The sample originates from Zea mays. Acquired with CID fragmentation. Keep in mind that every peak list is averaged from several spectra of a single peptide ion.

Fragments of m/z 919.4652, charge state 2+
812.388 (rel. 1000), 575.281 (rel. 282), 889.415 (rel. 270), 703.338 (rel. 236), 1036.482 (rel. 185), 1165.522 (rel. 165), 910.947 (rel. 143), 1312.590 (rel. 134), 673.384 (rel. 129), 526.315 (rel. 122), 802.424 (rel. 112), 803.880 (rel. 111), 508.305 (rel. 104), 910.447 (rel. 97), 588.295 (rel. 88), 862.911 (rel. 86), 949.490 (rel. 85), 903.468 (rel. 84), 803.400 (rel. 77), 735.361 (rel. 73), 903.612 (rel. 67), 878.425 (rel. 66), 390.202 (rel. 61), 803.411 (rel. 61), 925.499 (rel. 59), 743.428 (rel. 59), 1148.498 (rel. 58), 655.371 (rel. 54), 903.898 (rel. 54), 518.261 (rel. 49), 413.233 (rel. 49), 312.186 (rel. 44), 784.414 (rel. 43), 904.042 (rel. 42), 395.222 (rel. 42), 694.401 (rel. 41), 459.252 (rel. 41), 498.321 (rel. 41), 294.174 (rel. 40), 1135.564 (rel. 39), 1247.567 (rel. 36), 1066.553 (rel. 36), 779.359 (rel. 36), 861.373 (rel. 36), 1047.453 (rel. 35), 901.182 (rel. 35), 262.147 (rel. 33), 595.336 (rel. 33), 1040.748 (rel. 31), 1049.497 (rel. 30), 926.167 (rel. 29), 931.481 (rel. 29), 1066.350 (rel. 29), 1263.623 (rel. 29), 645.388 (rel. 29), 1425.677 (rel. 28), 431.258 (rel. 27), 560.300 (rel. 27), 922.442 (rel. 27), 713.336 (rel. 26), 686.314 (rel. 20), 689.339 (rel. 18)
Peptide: LTPTLFEFWQGQQSR (0.99)
PTMs: none; Chemical formula: C85H124N22O24; Cleavages seen: 13 of 14; Order taken from the database: S14-R15
Interpreted peaks:
262.15,y(2)
294.17,b(3)-H2O
312.19,b(3)
390.20,y(3)
395.22,b(4)-H2O
413.23,b(4)
459.25,int(PTLF)
498.32,a(5)
508.31,b(5)-H2O
518.26,y(4)
526.32,b(5)
575.28,y(5)
588.30,int(PTLFE)
645.39,a(6)
655.37,b(6)-H2O
673.38,b(6)
686.31,y(6)-NH3
703.34,y(6)
713.34,y(11)++
735.36,int(PTLFEF)
784.41,b(7)-H2O
802.42,b(7)
803.88,y(13)-NH3++
812.39,y(13)++
862.91,y(14)++
889.42,y(7)
910.45,precursor-H2O++
910.95,precursor-NH3++
931.48,b(8)-H2O
949.49,b(8)
1036.48,y(8)
1135.56,b(9)
1148.50,y(9)-NH3
1165.52,y(9)
1263.62,b(10)
1312.59,y(10)
1425.68,y(11)